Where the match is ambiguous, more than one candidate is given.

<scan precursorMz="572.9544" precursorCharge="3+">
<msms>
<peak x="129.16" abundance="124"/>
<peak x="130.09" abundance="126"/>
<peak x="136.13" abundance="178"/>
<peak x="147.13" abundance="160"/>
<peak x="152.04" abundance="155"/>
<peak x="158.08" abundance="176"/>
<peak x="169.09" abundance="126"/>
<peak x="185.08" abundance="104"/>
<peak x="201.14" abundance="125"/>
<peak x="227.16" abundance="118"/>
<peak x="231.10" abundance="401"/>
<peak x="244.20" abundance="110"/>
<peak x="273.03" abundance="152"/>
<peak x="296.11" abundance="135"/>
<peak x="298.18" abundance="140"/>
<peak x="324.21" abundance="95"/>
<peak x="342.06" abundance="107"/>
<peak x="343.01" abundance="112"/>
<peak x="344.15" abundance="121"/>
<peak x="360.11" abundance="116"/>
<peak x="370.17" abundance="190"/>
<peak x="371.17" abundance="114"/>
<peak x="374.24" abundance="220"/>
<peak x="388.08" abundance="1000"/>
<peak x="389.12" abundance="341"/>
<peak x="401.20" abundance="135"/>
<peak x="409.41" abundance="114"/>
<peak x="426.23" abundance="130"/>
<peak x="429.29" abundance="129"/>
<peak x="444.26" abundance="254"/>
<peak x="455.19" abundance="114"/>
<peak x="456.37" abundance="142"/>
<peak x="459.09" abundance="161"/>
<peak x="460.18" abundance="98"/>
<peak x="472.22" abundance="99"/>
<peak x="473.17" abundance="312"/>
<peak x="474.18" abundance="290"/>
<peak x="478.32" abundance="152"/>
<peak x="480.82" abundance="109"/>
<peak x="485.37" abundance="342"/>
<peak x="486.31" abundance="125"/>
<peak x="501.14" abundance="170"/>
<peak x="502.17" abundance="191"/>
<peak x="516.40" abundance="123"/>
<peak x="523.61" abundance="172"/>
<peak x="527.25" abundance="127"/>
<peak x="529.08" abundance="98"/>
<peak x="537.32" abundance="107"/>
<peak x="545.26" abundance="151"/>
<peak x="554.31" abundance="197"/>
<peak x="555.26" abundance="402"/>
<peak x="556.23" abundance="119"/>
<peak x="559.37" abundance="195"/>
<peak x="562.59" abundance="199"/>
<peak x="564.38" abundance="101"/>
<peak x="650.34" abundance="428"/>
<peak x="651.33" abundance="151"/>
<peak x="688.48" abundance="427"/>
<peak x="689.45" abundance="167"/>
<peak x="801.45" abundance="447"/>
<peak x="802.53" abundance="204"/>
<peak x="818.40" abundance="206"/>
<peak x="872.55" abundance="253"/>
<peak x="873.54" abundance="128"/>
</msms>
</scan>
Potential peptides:
1. S[Phospho]PESLPGPALEDIAIK	60%
2. SPES[Phospho]LPGPALEDIAIK	40%
Taxon: Homo sapiens
Marked peaks (first sequence):
y1-H2O: 129.16
y1-NH3: 130.09
y1: 147.13
b3-H3PO4: 296.11
b8-H3PO4^2+: 374.24
y4: 444.26
y9^2+: 485.37
y5: 559.37
y11^2+: 562.59
b7-H3PO4: 650.34
b7-H3PO4 iso1: 651.33
y6: 688.48
y6 iso1: 689.45
y7: 801.45
y7 iso1: 802.53
b9-H3PO4: 818.40
y8: 872.55
y8 iso1: 873.54

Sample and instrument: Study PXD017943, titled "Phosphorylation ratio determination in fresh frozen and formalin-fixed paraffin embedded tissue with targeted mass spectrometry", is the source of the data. organism=Homo sapiens. Sample details: material: fresh frozen brain tissue; clinical group: normal brain. These spectra were measured on Orbitrap Fusion Lumos. The fragment scans are low resolution (about ±0.5 m/z).